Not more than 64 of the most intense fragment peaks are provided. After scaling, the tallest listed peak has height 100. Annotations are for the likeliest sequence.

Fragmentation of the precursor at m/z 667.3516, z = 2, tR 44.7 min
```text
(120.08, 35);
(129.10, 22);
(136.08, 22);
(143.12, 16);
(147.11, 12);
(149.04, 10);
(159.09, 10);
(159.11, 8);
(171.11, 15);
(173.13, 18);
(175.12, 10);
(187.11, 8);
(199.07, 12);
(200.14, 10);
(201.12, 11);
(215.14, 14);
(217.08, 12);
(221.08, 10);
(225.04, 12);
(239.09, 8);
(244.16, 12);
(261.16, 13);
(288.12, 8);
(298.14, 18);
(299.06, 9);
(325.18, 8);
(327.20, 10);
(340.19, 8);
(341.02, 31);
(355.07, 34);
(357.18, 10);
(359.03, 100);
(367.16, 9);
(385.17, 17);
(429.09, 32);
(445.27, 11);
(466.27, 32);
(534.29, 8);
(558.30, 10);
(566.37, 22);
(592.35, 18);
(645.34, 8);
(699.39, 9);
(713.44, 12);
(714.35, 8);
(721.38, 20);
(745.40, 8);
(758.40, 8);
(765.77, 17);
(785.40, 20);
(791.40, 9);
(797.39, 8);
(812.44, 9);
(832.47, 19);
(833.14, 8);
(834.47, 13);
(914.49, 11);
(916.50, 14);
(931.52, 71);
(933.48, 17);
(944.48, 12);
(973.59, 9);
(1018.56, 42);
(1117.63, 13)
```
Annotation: 147.11 = y1 +K, 261.16 = y2 +N, 445.27 = y4 +AL, 592.35 = y5 +F, 721.38 = y6 +E, 834.47 = y7 +L, 931.52 = y8 +P, 466.27 = y8^2+, 1018.56 = y9 +S, 1117.63 = y10 +V, 217.08 = b2 +ES, 129.10 = y1-H2O, 914.49 = y8-NH3, 199.07 = b2-H2O, 298.14 = b3-H2O, 385.17 = b4-H2O, 340.19 = int PLE, 120.08 = imm F
What it could be: {"ESVSPLEFALNK": "99%"}
Chemical formula: C60H96N14O20
Monoisotopic mass: 1332.6925 Da
Precursor mass error: -2.9 ppm
Intensity explained: 36%
Measured neutral mass: 1332.689 Da

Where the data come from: Proteins were subjected to digestion with trypsin. Setup: LTQ Orbitrap Elite, HCD.